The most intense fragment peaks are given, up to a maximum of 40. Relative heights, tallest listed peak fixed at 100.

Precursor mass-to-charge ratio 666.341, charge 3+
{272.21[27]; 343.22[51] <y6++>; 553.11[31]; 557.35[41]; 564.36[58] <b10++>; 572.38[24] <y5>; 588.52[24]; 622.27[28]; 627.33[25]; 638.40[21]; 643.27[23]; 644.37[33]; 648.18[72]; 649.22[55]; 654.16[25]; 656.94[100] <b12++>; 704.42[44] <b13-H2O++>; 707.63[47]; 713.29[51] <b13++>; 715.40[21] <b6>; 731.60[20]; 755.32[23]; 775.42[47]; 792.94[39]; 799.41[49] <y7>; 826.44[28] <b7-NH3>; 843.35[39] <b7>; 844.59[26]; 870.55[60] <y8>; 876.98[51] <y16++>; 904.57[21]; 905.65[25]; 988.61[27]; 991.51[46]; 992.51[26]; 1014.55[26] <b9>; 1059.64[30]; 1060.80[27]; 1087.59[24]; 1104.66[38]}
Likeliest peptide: MIVEEIQGNIANLSNSEK(+8)
Certainty: fairly confident, 90%
Monoisotopic mass: 1996.0027 Da; Matched intensity: 41%; Bond coverage: 8 of 17; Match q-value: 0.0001; Protein: Urease accessory protein UreE (ureE, A6QJD1); Location: 1-18

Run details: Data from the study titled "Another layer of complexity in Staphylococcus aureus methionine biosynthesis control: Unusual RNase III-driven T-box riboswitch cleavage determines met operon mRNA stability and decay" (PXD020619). Sample origin: Staphylococcus aureus subsp. aureus str. Newman. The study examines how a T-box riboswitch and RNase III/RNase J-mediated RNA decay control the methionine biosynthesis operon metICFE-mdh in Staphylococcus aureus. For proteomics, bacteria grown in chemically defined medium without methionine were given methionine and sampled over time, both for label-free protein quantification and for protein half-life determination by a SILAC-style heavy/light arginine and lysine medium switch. The proteins underwent trypsin digestion. Fragment ions were generated by CID. Low-resolution MS/MS; allow 0.5 m/z on fragment masses.